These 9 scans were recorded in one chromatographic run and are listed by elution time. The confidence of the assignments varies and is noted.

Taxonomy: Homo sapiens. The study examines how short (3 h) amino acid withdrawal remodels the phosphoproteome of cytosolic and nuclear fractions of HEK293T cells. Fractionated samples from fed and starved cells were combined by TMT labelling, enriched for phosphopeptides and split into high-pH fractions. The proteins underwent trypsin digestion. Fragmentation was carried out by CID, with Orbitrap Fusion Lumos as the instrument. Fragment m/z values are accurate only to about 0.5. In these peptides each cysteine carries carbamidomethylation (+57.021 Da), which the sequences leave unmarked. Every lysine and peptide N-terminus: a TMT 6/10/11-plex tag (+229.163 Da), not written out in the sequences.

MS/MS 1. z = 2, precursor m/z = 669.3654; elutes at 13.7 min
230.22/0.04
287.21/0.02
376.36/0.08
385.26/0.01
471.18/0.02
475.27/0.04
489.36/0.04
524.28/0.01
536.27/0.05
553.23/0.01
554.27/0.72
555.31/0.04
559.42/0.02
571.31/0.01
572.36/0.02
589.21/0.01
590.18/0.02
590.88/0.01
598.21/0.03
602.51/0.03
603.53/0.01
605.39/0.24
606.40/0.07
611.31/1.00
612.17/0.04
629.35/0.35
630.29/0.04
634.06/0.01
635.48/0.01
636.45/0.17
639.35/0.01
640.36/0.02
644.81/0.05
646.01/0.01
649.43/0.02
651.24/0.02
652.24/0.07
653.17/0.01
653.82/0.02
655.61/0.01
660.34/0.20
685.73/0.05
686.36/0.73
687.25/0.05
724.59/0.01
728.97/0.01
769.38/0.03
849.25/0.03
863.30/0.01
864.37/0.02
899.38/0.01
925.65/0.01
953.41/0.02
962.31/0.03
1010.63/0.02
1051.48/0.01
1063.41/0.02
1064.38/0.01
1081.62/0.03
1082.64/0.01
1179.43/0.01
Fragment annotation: [(376.36, "y1"), (475.27, "y2"), (686.36, "y4"), (287.21, "b1"), (471.18, "b3"), (652.24, "b4"), (962.31, "b7"), (769.38, "y5-H3PO4"), (554.27, "b4-H3PO4"), (651.24, "b5-H3PO4"), (864.37, "b7-H3PO4"), (660.34, "precursor-H2O++"), (555.31, "b4-H3PO4 isotope"), (653.17, "b4 isotope"), (687.25, "y4 isotope")]
Suggested sequence: GPST(ph)PNVK (confidence 0.98)
Elemental formula: C50[13C]8H99N12[15N]2O19P | Mass error: +0.4 ppm | Intensity explained: 44% | Cleavages seen: 5 of 7 | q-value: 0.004 | Organism: Homo sapiens | Observed mass: 1336.716 Da

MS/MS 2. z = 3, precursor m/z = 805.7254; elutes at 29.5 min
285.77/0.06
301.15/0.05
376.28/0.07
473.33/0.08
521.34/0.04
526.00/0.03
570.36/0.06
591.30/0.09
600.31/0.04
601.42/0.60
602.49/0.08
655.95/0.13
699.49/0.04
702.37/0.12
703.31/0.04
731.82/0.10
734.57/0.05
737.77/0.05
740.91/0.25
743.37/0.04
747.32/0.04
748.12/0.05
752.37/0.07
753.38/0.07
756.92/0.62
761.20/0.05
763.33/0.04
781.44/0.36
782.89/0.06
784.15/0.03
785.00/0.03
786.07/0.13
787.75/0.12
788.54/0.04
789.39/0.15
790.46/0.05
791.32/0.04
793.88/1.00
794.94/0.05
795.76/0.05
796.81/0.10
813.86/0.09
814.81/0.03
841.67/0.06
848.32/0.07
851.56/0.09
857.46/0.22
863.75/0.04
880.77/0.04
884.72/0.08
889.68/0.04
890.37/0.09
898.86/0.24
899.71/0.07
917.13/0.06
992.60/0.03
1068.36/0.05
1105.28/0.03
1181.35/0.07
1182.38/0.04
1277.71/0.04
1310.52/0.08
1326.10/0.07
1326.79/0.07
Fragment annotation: [(376.28, "y1"), (601.42, "y3"), (702.37, "y4"), (789.39, "y5"), (753.38, "y12++"), (301.15, "b1"), (743.37, "b5"), (1068.36, "b8"), (1181.35, "b9"), (591.30, "b9++"), (1310.52, "b10"), (655.95, "b10++"), (813.86, "b13++"), (857.46, "b14++"), (787.75, "y13-H3PO4++"), (740.91, "b12-H2O++"), (848.32, "b14-H2O++"), (898.86, "b15-H2O++"), (602.49, "y3 isotope"), (703.31, "y4 isotope"), (790.46, "y5 isotope"), (1182.38, "b9 isotope")]
Suggested sequence: AESPES(ph)SAIESTQSTPQK (confidence 0.40); AES(ph)PESSAIESTQSTPQK (confidence 0.35); AESPESS(ph)AIESTQSTPQK (confidence 0.20)
The peaks do not settle the modification site.
Organism: Homo sapiens | Observed mass: 2414.154 Da

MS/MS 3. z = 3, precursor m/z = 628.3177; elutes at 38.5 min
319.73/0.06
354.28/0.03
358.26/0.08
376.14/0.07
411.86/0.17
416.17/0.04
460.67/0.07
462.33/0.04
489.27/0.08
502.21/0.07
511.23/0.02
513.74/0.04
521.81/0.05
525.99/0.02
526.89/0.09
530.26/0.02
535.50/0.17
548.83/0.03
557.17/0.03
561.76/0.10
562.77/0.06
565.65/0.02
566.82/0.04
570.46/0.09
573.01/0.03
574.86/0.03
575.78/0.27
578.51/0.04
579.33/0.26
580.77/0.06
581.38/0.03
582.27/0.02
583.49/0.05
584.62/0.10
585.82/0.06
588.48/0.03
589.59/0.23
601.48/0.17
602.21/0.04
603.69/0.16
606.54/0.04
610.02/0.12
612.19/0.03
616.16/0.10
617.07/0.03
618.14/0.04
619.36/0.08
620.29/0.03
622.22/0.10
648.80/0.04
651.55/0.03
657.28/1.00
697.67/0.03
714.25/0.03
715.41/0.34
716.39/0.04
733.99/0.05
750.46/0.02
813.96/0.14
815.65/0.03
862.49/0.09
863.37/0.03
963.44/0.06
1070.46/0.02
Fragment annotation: [(376.14, "y1"), (489.27, "y2"), (715.41, "y4"), (862.49, "y5"), (963.44, "y6"), (460.67, "b5++"), (511.23, "b6++"), (354.28, "b4-H3PO4++"), (411.86, "b5-H3PO4++"), (462.33, "b6-H3PO4++"), (1070.46, "b7-H3PO4"), (575.78, "b7-H2O++"), (648.80, "b9-H3PO4++"), (584.62, "b7++ or b8-H3PO4++"), (622.22, "precursor-H2O+++"), (716.39, "y4 isotope"), (863.37, "y5 isotope")]
Suggested sequence: RHDS(ph)DTFPELK (confidence 0.99)
Elemental formula: C74[13C]8H130N19[15N]2O27P | Mass error: -4.2 ppm | Intensity explained: 28% | Cleavages seen: 5 of 10 | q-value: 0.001 | Organism: Homo sapiens | Observed mass: 1881.931 Da

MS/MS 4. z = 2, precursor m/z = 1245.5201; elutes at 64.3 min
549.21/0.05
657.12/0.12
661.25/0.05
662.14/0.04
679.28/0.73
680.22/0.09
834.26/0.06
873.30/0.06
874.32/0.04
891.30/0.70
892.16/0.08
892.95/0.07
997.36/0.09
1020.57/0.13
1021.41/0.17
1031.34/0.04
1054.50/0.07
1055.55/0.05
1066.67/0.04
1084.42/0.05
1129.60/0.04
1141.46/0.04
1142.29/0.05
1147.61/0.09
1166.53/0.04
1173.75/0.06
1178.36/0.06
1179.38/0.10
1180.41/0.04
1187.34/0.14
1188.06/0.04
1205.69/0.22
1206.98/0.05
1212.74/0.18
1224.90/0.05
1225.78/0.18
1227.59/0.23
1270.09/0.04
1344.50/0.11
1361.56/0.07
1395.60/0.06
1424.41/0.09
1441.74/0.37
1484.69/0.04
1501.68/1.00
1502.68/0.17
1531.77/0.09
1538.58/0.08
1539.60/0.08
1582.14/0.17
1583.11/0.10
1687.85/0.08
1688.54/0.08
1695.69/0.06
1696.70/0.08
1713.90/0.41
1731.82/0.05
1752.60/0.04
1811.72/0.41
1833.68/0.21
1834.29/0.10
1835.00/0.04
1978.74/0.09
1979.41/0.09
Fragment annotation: [(679.28, "y7"), (891.30, "y9"), (1129.60, "y11"), (549.21, "b3"), (834.26, "b6"), (997.36, "b7"), (1084.42, "b8"), (1141.46, "b9"), (1361.56, "b11"), (1696.70, "b14"), (1811.72, "b15"), (661.25, "y7-H2O"), (873.30, "y9-H2O"), (1054.50, "y10-H2O"), (1031.34, "y11-H3PO4"), (1395.60, "y15-H3PO4"), (1752.60, "y17-H2O"), (1344.50, "b11-NH3"), (1501.68, "b13-H3PO4"), (1713.90, "b15-H3PO4"), (680.22, "y7 isotope"), (892.16, "y9 isotope"), (1055.55, "y10-H2O isotope"), (1502.68, "b13-H3PO4 isotope")]
Suggested sequence: MGMGNNYSGGYGT(ph)PDGLGGYGR (confidence 0.90)
Elemental formula: C99[13C]4H154N28[15N]O37PS2 | Mass error: -3.5 ppm | Intensity explained: 53% | Cleavages seen: 9 of 21 | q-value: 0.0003 | Organism: Homo sapiens | Observed mass: 2489.026 Da

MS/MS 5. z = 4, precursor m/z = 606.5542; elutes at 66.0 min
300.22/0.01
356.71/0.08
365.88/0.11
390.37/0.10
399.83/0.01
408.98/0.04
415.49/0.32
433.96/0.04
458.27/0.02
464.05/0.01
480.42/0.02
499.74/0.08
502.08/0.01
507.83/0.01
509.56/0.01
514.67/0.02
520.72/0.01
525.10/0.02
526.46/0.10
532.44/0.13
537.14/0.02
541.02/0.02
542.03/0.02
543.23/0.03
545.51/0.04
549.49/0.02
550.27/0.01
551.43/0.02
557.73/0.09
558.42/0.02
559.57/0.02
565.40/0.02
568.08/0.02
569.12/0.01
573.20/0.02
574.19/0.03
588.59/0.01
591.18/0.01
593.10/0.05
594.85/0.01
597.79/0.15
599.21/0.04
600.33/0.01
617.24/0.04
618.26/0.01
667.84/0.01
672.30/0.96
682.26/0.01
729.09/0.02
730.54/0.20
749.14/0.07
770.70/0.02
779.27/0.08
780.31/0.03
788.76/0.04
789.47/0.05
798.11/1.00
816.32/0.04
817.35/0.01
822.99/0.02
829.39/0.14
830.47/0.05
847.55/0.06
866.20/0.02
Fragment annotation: [(458.27, "y4"), (779.27, "y7"), (390.37, "y7++"), (798.11, "y16++"), (847.55, "y17++"), (617.24, "b5"), (730.54, "b6"), (365.88, "b6++"), (829.39, "b7"), (415.49, "b7++"), (672.30, "y14-H3PO4++"), (599.21, "b5-H2O"), (600.33, "b5-H2O isotope"), (618.26, "b5 isotope"), (780.31, "y7 isotope"), (830.47, "b7 isotope")]
Suggested sequence: GAASTLVPGVSETSASPGS(ph)PSVR (confidence 0.90)
Elemental formula: C96[13C]4H169N27[15N]O39P | Mass error: -2.8 ppm | Intensity explained: 67% | Cleavages seen: 5 of 22 | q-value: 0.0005 | Organism: Homo sapiens | Observed mass: 2422.188 Da

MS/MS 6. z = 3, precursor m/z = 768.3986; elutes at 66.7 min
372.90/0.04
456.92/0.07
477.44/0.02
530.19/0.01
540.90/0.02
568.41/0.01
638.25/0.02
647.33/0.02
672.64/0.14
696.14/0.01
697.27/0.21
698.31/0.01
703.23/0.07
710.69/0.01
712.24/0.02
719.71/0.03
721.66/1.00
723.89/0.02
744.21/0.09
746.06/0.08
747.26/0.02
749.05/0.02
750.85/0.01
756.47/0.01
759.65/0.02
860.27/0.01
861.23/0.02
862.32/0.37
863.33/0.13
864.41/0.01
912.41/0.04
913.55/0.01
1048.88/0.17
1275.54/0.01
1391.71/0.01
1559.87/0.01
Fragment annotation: [(744.21, "y5"), (372.90, "y5++"), (912.41, "y7"), (456.92, "y7++"), (540.90, "y9++"), (721.66, "y12++"), (862.32, "b6"), (638.25, "a4"), (672.64, "y11++ or y12-H3PO4++"), (863.33, "b6 isotope"), (913.55, "y7 isotope")]
Suggested sequence: APST(ph)PVPPS(ph)PAPAPGLTK (confidence 0.60); APS(ph)TPVPPS(ph)PAPAPGLTK (confidence 0.30)
The peaks do not settle the modification site.
Organism: Homo sapiens | Observed mass: 2302.174 Da

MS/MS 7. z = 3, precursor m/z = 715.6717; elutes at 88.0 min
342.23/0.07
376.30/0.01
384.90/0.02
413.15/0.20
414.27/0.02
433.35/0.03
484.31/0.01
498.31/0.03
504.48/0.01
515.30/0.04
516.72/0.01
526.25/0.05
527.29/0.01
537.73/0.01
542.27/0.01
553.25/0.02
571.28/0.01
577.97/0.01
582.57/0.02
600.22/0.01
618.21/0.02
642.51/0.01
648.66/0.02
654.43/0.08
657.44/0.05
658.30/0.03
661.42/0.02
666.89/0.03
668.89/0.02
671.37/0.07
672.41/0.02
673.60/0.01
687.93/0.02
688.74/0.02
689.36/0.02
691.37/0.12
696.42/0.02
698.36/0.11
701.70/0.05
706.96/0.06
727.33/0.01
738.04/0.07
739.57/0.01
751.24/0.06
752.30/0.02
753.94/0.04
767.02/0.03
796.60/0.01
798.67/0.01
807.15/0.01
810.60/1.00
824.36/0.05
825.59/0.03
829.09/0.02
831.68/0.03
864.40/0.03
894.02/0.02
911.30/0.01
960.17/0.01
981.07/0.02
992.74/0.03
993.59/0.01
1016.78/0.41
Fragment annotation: [(824.36, "y7"), (413.15, "y7++"), (738.04, "y13++"), (894.02, "y17++"), (671.37, "b5"), (864.40, "b15++"), (498.31, "y4-NH3"), (767.02, "b14-H3PO4++"), (672.41, "b5 isotope")]
Suggested sequence: ESPGAPPAFAS(ph)PPDPWGR (confidence 0.90)
Elemental formula: C92[13C]4H139N23[15N]O30P | Mass error: +0.1 ppm | Intensity explained: 15% | Cleavages seen: 4 of 17 | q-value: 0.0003 | Organism: Homo sapiens | Observed mass: 2143.993 Da

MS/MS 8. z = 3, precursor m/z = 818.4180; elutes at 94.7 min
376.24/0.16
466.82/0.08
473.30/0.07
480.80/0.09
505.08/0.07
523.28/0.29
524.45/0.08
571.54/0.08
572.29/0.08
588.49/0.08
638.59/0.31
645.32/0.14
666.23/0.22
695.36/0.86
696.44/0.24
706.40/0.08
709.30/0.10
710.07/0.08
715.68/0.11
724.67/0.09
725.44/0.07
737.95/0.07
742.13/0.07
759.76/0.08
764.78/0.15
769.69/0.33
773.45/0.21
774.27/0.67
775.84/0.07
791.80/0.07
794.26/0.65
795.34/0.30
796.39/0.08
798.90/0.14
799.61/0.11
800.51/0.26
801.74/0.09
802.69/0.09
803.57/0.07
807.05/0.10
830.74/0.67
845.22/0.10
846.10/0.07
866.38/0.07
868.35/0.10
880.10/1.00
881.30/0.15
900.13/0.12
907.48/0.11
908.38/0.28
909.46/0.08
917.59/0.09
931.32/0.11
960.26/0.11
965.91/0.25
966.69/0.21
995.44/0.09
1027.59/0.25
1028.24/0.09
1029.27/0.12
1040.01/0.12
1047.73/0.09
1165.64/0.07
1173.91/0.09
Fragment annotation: [(376.24, "y1"), (523.28, "y2"), (638.59, "y3"), (695.36, "y4"), (794.26, "y5"), (907.48, "y6"), (1165.64, "y8"), (960.26, "b6"), (480.80, "b6++"), (709.30, "b10++"), (774.27, "b11++"), (880.10, "b13++"), (908.38, "b14++"), (965.91, "b15++"), (666.23, "b4-H3PO4"), (830.74, "b12++ or b13-H3PO4++"), (696.44, "y4 isotope"), (795.34, "y5 isotope")]
Suggested sequence: ESHT(ph)PVSIQEEIVGDFK (confidence 0.55); ES(ph)HTPVSIQEEIVGDFK (confidence 0.40)
The peaks do not settle the modification site.
Organism: Homo sapiens | Observed mass: 2452.232 Da

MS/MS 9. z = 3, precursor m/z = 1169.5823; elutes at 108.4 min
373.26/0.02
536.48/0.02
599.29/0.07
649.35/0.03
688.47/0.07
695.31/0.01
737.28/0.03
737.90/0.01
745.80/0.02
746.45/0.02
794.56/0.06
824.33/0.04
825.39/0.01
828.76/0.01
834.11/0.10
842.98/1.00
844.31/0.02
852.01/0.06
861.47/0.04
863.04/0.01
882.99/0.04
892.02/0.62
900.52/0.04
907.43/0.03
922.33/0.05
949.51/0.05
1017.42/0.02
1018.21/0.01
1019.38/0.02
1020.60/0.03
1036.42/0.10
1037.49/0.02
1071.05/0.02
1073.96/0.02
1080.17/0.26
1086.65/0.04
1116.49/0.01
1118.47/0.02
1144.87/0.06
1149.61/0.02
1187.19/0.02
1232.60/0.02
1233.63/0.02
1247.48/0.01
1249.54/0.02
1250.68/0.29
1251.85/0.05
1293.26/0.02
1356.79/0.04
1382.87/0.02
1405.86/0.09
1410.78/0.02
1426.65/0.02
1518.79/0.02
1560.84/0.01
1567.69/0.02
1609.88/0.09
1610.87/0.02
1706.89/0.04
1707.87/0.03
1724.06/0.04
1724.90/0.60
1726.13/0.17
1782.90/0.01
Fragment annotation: [(373.26, "y3"), (599.29, "y5"), (922.33, "y7"), (737.28, "y12++"), (1782.90, "y15"), (892.02, "y15++"), (949.51, "y16++"), (907.43, "b6"), (1020.60, "b7"), (1250.68, "b9"), (1609.88, "b12"), (1724.90, "b13"), (1293.26, "b21++"), (1036.42, "y9-H3PO4"), (1149.61, "y10-H3PO4"), (688.47, "y12-H3PO4++"), (745.80, "y13-H3PO4++"), (842.98, "y15-H3PO4++"), (882.99, "y15-H2O++"), (900.52, "y16-H3PO4++"), (1080.17, "y19-H3PO4++"), (1706.89, "b13-H2O"), (1405.86, "b23-H3PO4++"), (1610.87, "b12 isotope")]
Suggested sequence: INHTVILDDPFDDPPDLLIPDRS(ph)PEPTR (confidence 0.99)
Elemental formula: C150[13C]4H242N38[15N]O52P | Mass error: -2.4 ppm | Intensity explained: 75% | Cleavages seen: 9 of 27 | Organism: Homo sapiens | Observed mass: 3505.725 Da